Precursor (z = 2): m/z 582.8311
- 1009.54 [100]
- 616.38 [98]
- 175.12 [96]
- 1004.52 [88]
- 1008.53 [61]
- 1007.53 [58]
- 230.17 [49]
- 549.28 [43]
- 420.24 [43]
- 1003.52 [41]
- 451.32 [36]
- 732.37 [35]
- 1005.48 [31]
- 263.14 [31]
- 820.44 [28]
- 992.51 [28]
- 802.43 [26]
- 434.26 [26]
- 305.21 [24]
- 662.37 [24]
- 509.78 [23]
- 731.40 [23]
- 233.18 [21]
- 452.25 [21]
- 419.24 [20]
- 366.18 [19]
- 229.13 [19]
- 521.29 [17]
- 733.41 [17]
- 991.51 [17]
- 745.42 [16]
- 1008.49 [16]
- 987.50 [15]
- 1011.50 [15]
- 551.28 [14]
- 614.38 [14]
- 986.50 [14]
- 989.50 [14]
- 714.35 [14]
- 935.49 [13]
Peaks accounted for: 175.12 [y1 +R], 616.38 [y6], 731.40 [y7 +D], 434.26 [b1 +(+304.21)-E], 549.28 [b2 +D], 662.37 [b3 +I], 733.41 [b4 +A], 820.44 [b5 +S], 229.13 [y2-17], 802.43 [b5-18], 521.29 [a2], 305.21 [cleaved tag]
Suggested sequence: (+304.21)-EDIASVAR
Conf.: almost certain
Next best: none close
PTMs: a TMTpro tag on the N-terminus
Molecular formula: C43[13C]7H86N12[15N]2O17
Neutral mass: 1163.648 Da
Residues whose order the peaks leave open: V6-A7

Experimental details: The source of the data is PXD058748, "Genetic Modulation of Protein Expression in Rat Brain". Derived from Rattus norvegicus. Conditions of this sample: material: whole brain. Proteins were cut into peptides with trypsin. MS instrument: Orbitrap Fusion | fragmentation: HCD.